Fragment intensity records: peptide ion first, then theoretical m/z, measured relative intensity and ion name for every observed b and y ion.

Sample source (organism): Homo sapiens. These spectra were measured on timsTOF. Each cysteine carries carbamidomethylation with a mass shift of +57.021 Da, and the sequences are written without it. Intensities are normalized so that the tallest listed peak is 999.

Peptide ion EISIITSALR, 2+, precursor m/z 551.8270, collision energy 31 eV
288.203	503	y_2
330.166	366	b_3
359.240	196	y_3
443.250	398	b_4
446.272	340	y_4
547.320	999	y_5
660.404	888	y_6
773.488	222	y_7
860.520	300	y_8

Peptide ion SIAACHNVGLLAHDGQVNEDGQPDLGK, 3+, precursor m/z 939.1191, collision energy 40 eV
204.134	317	y_2
529.298	351	y_5
604.316	358	b_12(2+)
672.846	371	b_13(2+)
730.359	635	b_14(2+)
754.330	74	b_7
822.899	371	b_16(2+)
829.405	452	y_8
840.385	425	y_16(2+)
910.420	783	b_9
929.455	688	b_18(2+)
981.979	655	y_19(2+)
993.976	770	b_19(2+)
1072.491	270	y_10
1080.000	486	b_21(2+)
1157.065	574	y_22(2+)
1171.559	446	y_11
1306.612	999	b_25(2+)
1471.666	243	y_14

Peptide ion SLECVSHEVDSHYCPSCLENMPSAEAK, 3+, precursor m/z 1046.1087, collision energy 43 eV
589.265	616	b_5
602.314	214	y_6
690.796	705	b_12(2+)
772.328	999	b_13(2+)
797.339	865	y_14(2+)
847.398	330	y_8
852.343	660	b_14(2+)
990.916	722	y_17(2+)
1080.943	384	b_18(2+)

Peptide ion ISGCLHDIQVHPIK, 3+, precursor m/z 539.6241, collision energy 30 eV
357.250	425	y_3
543.806	515	y_9(2+)
668.318	502	b_6
679.338	497	b_12(2+)
708.874	461	y_12(2+)
721.436	455	y_6
752.390	999	y_13(2+)
783.345	365	b_7
834.520	239	y_7
949.547	473	y_8
1416.742	120	y_12

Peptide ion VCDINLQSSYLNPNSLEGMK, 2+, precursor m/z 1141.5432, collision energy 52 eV
488.217	551	b_4
715.344	853	b_6
843.403	827	b_7
875.429	207	y_8
930.435	706	b_8
1102.556	577	y_10
1293.614	999	b_11
1680.826	284	y_15